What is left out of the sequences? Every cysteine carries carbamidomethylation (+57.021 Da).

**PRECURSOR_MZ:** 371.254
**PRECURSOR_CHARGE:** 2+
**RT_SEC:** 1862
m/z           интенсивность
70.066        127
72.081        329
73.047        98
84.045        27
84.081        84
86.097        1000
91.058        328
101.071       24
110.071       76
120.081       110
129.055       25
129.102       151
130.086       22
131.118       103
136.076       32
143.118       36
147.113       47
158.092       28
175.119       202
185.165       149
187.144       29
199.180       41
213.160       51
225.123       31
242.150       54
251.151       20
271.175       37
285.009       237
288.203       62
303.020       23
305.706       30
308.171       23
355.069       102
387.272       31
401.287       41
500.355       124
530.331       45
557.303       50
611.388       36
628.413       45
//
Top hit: LGAVILR, good; or ALGLVIR, speculative
The fragments do not clearly separate these candidates.
Protein: Polycystin-1 (PKD1, P98161)
Protein positions: 4101-4107
Protein's organism: Homo sapiens
Residues whose order the peaks leave open: G2-A3
Assignments for the first candidate:
ion	m/z
immonium L/I	86.097
immonium V	72.081
y1	175.119
int. VI-28	185.165
y4	500.355
y2	288.203
b3	242.150
int. VI	213.160
y6	628.413
y3	401.287
y2-17	271.175
a2	143.118
y6-17	611.388
y1-17	158.092

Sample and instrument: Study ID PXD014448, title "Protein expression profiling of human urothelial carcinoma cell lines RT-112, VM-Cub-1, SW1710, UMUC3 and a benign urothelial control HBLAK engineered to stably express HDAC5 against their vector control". Organism of origin: Homo sapiens. Proteins were digested with trypsin. MS2 spectra: HCD, acquired on Q Exactive.